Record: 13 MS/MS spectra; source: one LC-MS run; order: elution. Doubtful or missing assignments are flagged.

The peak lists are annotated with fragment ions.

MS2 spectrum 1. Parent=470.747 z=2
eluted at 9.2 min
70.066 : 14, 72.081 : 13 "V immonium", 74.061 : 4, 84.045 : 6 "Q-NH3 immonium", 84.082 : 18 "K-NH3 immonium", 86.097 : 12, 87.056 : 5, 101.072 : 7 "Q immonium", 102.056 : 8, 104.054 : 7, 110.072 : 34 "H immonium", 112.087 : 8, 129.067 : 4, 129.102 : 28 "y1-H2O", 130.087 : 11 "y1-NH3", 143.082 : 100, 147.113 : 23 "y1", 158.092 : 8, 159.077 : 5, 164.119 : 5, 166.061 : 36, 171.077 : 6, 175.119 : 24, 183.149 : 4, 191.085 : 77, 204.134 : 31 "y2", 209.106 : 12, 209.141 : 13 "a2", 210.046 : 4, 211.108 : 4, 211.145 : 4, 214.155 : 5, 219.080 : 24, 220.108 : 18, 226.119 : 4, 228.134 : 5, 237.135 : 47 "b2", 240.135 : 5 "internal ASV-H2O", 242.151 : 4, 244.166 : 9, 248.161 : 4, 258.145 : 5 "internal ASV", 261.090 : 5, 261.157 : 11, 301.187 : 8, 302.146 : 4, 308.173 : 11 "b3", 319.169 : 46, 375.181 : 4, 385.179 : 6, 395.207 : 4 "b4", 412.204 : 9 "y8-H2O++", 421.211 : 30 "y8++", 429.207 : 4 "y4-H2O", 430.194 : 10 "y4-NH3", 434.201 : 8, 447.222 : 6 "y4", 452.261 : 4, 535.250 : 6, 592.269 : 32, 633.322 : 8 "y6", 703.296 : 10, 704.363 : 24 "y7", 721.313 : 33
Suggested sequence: VHASVQN(+0.98)GK
Assignment confidence: near certain, 98%
Alternative assignments: none
Calculated mass: 939.4774 Da | Intensity explained: 37%

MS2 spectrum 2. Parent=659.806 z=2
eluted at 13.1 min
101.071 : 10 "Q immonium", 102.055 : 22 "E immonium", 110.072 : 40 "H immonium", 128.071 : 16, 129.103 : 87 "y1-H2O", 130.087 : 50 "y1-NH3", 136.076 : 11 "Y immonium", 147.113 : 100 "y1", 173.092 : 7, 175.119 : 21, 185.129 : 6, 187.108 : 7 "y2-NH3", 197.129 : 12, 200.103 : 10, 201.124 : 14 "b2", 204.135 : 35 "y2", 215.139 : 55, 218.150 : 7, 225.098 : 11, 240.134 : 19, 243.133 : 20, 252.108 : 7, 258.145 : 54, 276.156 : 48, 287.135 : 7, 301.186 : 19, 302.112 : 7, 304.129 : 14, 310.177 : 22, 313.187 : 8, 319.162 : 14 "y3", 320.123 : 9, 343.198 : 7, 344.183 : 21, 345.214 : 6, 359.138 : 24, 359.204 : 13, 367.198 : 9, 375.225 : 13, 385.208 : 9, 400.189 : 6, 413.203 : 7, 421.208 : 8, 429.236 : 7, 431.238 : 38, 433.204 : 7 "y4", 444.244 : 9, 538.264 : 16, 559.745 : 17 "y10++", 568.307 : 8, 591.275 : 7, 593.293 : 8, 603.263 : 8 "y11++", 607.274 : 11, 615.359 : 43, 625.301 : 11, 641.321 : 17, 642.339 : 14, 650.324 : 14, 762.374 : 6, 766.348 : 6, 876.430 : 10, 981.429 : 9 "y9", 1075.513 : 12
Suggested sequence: ISHGQYAENN(+0.98)GK
Assignment confidence: near certain, 98%
Alternative assignments: none
Calculated mass: 1317.5949 Da | Intensity explained: 37%

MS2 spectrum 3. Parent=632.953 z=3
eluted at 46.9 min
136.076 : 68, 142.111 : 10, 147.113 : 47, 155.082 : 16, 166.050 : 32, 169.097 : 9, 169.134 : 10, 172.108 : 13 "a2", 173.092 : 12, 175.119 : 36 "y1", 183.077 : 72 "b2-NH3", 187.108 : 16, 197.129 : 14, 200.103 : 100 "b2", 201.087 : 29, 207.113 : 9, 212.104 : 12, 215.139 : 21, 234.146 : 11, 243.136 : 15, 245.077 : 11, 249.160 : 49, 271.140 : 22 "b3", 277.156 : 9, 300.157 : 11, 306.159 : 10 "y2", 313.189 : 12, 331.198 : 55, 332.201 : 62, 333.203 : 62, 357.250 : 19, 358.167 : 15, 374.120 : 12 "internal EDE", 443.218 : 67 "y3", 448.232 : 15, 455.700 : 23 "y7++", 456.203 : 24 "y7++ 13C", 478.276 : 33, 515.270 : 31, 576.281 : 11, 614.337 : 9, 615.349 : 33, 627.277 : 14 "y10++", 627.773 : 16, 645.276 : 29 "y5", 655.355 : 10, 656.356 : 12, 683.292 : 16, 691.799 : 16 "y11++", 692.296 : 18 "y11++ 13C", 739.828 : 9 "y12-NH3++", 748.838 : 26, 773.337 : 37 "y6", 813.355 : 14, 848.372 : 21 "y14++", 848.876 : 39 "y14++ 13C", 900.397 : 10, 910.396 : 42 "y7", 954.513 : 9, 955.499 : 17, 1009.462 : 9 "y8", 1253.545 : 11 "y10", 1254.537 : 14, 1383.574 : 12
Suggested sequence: AQAEIEDEVHQSDHMR picked at isotope +2
Assignment confidence: near certain, 99%
Alternative assignments: none
Calculated mass: 1893.8275 Da | Intensity explained: 40%

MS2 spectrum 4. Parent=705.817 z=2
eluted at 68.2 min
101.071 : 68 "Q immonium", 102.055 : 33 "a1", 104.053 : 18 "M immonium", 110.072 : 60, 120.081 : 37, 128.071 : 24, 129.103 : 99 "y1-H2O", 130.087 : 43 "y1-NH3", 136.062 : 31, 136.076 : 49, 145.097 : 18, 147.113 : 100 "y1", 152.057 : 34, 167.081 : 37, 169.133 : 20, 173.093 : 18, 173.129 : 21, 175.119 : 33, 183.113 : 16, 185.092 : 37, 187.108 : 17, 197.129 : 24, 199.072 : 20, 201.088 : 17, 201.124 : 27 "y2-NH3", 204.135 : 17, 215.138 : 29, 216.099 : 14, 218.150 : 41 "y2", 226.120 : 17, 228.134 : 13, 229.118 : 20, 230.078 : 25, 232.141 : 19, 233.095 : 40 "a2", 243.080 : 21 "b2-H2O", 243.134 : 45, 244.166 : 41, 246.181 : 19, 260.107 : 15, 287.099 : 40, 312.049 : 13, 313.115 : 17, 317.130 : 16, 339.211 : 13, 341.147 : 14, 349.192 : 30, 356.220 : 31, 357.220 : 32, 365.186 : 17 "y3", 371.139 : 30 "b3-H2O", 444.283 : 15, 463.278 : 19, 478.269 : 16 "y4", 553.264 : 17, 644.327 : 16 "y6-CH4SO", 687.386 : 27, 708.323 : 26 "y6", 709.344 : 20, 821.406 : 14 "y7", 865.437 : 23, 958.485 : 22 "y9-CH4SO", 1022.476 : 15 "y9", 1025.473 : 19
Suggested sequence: EMQSNLDDLM(+15.99)AK
Assignment confidence: near certain, 99%
Alternative assignments: none
Calculated mass: 1409.6167 Da | Intensity explained: 36%

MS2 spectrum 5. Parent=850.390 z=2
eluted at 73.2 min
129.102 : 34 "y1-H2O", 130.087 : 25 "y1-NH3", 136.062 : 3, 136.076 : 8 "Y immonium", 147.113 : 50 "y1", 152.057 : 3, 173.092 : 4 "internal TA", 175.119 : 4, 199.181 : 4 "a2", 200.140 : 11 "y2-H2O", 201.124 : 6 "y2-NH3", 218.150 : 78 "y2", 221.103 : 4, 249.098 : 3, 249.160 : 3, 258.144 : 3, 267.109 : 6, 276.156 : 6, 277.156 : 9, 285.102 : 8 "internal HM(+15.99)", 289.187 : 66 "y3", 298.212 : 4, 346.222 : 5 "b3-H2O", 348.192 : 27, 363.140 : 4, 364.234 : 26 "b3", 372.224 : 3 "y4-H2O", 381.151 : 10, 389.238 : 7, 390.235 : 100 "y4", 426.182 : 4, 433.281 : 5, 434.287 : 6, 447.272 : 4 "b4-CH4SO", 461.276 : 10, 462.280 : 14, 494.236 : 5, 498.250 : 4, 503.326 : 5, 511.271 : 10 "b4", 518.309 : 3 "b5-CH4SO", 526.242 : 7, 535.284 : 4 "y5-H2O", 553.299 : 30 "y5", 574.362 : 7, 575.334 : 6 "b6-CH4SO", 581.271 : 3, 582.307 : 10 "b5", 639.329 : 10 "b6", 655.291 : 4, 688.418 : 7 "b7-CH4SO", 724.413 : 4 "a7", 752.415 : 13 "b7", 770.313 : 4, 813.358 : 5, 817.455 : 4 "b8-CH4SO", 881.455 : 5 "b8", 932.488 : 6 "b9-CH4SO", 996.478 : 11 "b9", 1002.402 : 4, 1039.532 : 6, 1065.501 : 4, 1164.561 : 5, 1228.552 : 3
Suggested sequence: LLHM(+15.99)AGIEDC(+47.98)YTAAK
Assignment confidence: very likely, 90%
Alternative assignments: none
Calculated mass: 1698.7593 Da | Intensity explained: 74%

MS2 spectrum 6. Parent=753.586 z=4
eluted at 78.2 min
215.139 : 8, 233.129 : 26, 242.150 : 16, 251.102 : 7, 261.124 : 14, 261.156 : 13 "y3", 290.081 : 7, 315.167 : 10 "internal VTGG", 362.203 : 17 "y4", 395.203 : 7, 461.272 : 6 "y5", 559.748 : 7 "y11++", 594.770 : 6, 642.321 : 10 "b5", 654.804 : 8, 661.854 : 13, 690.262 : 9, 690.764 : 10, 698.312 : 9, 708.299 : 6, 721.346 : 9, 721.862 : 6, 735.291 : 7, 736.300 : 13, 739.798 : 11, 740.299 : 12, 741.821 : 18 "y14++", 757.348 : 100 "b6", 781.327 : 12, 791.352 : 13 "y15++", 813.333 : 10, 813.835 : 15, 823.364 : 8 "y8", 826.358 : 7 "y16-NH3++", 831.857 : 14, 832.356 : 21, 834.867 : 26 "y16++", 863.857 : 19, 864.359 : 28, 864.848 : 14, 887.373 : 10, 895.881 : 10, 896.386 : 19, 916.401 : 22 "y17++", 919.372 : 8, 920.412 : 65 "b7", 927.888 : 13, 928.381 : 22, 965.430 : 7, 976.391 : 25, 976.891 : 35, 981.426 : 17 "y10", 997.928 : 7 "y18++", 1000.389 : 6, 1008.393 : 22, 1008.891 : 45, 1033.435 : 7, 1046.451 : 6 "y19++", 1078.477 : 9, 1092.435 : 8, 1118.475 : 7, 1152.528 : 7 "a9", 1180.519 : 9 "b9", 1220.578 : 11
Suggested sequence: RIENEDYPYYSVSYNHGTSC(+57.02)DVTGGK
Assignment confidence: near certain, 99%
Alternative assignments: none
Calculated mass: 3010.3039 Da | Intensity explained: 38%

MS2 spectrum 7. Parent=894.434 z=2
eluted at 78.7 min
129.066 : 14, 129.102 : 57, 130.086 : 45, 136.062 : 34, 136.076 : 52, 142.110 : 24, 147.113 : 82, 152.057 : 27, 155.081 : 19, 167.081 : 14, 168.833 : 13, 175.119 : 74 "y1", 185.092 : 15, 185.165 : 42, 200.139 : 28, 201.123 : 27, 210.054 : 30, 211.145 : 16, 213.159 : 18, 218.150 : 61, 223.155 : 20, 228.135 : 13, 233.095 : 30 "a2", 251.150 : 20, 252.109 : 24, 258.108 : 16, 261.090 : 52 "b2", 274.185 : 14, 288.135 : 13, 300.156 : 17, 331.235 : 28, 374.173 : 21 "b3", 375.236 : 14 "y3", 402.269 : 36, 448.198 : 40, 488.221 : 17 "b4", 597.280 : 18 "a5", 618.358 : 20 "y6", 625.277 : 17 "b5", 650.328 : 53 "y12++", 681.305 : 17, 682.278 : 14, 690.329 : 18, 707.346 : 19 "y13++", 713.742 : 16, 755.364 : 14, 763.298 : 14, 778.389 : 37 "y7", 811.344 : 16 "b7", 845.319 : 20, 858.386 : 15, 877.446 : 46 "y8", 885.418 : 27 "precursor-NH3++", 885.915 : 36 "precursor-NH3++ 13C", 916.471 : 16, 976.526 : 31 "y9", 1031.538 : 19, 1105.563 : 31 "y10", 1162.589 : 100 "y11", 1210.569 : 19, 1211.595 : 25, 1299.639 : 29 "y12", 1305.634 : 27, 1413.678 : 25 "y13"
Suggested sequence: MELNHGEVVC(+57.02)AATISR picked at isotope +1
Assignment confidence: near certain, 99%
Alternative assignments: none
Calculated mass: 1785.8502 Da | Intensity explained: 39%

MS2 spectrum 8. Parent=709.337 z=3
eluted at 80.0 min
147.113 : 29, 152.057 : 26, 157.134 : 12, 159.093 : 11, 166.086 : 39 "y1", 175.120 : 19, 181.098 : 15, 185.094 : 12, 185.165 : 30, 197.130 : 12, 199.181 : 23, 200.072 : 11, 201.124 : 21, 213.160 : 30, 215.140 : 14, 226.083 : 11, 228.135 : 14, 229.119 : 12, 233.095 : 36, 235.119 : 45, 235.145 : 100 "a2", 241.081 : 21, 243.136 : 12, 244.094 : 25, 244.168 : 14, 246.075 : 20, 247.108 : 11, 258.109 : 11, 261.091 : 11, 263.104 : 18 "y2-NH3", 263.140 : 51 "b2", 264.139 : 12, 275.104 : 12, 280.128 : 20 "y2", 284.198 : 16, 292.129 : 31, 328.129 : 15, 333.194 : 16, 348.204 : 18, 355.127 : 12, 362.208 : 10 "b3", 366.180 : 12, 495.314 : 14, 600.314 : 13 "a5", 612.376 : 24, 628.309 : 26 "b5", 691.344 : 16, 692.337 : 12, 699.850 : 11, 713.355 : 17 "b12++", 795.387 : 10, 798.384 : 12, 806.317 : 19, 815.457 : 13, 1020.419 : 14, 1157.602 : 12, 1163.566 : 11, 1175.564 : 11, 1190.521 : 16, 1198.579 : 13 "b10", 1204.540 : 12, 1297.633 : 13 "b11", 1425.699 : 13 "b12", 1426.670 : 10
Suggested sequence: YVVEHPKDETVQYQENF picked at isotope +1
Assignment confidence: near certain, 99%
Alternative assignments: none
Calculated mass: 2123.9800 Da | Intensity explained: 28%

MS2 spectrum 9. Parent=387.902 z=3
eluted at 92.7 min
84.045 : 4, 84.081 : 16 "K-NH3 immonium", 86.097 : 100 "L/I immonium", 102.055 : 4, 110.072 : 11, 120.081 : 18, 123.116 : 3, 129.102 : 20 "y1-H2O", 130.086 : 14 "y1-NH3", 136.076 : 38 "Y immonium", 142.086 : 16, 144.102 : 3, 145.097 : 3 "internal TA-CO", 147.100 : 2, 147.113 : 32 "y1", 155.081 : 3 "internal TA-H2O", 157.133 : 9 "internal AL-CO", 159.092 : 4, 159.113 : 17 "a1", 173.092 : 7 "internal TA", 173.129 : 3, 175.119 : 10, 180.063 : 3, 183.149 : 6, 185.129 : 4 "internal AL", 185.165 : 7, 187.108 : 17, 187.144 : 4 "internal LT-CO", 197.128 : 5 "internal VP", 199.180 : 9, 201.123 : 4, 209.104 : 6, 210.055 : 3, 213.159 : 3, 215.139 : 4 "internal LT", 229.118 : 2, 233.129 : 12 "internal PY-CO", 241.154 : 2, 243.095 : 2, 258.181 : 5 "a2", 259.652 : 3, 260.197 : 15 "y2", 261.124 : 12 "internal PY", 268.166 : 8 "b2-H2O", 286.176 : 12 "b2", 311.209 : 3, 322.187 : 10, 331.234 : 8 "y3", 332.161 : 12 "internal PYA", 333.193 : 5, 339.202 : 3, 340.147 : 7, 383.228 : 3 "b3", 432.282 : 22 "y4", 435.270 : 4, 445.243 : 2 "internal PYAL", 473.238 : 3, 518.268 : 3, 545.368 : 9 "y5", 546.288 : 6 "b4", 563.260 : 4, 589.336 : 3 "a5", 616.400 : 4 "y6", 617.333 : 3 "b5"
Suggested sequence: K(+58.01)VPYALTAIK
Assignment confidence: likely, 75%
Alternative assignments: other [long shot, 25%]

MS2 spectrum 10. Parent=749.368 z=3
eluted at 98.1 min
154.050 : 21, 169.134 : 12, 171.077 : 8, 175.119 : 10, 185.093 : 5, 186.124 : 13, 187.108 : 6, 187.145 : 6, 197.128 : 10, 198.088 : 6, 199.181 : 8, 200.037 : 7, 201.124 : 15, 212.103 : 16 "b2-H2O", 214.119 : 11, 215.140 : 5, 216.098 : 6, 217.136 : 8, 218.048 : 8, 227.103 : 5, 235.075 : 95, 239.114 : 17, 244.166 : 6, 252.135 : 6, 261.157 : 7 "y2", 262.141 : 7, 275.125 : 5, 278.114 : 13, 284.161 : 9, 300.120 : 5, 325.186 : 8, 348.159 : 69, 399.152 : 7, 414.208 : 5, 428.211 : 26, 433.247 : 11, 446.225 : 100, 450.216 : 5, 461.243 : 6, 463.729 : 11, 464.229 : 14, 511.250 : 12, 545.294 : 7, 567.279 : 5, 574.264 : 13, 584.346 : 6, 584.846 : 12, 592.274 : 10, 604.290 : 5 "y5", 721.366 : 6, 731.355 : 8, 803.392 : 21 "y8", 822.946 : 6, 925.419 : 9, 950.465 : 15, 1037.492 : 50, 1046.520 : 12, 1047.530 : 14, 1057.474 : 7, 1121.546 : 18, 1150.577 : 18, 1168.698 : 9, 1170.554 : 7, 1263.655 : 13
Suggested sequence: QTASELLASAPEGDAAAGDVENK picked at isotope +2
Assignment confidence: toss-up, 45%
Alternative assignments: other [toss-up, 55%]

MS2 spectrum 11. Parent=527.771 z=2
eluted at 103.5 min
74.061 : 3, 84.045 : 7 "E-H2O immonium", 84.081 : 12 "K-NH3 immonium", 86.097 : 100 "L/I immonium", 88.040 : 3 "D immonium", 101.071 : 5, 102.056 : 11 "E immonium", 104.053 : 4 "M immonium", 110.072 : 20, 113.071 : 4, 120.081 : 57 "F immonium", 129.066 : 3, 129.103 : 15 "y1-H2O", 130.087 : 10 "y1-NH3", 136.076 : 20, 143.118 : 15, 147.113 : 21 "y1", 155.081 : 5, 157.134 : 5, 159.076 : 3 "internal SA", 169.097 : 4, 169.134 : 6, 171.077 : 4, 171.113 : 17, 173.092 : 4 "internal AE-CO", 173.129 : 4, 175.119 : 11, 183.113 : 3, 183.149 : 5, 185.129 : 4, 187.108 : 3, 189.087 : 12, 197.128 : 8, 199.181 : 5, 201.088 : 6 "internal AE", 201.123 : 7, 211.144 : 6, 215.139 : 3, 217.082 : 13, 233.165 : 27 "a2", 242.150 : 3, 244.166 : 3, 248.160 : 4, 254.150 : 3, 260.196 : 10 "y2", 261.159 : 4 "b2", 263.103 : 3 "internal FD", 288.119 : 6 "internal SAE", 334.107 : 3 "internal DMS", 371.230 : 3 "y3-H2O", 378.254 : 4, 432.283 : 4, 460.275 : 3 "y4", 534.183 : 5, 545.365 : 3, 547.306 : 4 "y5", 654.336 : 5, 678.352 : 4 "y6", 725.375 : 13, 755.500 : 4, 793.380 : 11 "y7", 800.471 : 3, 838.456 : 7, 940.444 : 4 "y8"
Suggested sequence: LFDMSAEIK picked at isotope +1
Assignment confidence: near certain, 99%
Alternative assignments: none
Calculated mass: 1052.5212 Da | Intensity explained: 57%

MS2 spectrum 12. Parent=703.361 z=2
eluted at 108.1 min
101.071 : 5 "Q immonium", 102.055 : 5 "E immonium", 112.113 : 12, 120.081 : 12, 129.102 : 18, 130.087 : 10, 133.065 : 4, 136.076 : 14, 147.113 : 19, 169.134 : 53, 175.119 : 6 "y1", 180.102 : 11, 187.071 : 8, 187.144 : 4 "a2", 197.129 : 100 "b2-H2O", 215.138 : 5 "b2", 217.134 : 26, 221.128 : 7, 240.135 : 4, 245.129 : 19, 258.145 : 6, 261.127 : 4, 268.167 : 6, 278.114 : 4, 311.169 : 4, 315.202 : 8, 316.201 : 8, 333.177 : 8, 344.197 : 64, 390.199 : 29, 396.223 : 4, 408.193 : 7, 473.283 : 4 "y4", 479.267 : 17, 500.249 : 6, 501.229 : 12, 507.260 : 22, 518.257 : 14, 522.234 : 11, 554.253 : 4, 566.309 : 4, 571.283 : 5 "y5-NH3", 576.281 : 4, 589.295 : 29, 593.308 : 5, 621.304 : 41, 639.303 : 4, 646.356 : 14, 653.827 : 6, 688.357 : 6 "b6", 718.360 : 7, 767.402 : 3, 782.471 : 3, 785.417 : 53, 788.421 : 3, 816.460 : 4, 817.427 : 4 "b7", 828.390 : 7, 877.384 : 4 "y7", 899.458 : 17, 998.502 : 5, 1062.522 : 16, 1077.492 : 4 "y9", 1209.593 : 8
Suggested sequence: LTLSIC(+57.02)EDGLQR picked at isotope +1
Assignment confidence: likely, 65%
Alternative assignments: other [long shot, 35%]

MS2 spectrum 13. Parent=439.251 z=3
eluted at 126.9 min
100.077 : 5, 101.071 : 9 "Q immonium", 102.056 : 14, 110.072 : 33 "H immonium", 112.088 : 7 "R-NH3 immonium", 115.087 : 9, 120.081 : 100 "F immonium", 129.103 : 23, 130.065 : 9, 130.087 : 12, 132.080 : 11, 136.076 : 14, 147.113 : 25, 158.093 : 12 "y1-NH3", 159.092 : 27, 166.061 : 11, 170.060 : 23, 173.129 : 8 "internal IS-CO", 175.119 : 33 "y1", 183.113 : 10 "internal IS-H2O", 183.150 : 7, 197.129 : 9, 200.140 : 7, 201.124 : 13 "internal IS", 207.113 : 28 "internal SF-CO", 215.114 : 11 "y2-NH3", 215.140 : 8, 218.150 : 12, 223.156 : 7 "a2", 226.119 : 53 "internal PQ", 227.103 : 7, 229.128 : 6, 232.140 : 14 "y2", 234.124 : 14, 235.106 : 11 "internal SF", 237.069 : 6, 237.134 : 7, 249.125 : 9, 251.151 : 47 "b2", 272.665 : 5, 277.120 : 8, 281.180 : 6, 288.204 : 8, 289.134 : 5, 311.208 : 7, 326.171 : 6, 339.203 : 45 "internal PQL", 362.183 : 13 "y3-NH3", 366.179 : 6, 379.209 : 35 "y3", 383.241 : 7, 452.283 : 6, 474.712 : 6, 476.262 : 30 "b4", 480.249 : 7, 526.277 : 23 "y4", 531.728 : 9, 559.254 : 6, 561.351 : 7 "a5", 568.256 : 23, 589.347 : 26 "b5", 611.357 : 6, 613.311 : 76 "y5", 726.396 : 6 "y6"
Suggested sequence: LHPQLISFFGR picked at isotope +1
Assignment confidence: near certain, 99%
Alternative assignments: none
Calculated mass: 1313.7244 Da | Intensity explained: 62%

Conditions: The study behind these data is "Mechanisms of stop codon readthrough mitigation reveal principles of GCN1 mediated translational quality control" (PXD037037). The study's record names Caenorhabditis elegans and Homo sapiens. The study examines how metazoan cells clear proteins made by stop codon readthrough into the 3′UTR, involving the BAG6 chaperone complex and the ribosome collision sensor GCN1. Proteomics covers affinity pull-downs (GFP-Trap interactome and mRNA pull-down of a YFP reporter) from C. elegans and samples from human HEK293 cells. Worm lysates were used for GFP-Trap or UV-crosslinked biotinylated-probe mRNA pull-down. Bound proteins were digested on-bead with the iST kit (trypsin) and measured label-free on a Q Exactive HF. Cleaved with trypsin. Spectra were recorded on Q Exactive HF using HCD fragmentation.